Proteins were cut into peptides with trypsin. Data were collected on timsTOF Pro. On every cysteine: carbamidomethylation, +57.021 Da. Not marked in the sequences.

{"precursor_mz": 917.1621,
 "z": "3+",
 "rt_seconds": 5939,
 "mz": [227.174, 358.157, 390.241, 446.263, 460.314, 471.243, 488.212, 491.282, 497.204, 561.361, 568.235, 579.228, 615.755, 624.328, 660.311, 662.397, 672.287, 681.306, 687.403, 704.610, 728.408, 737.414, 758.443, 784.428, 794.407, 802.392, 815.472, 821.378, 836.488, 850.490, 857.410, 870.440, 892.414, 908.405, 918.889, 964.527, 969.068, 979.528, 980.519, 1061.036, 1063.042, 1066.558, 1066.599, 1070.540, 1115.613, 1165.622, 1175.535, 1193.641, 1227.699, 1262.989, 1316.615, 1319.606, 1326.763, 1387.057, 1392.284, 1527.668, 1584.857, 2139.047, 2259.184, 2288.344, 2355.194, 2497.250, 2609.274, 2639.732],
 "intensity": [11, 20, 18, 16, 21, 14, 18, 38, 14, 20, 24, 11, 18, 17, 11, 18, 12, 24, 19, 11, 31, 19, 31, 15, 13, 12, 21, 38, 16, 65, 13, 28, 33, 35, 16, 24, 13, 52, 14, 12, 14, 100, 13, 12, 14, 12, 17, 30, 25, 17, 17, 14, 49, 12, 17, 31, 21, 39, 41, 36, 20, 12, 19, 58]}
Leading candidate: IIYTPVAGGLEIVEEVSESTTTTVLK
Match probability: 99%
Precursor error: -1.4 ppm
Share of listed intensity explained: 40%
Bonds covered: 15 of 25
Protein: Collagen alpha-1(XII) chain (GSONMT00009860001, A0A060X6I8)
Position in protein: 202-227
Observed mass: 2748.464 Da
What each peak is: y4 (460.314), y5 (561.361), y6 (662.397), y8 (850.490), y9 (979.528), y10 (1066.558), y11 (1165.622), y22 (2259.184), b2 (227.174), b3 (390.241), b4 (491.282), b6 (687.403), b7 (758.443), b8 (815.472), b12 (1227.699), b13 (1326.763), b15 (1584.857), internal VEE (358.157), internal EIVE (471.243)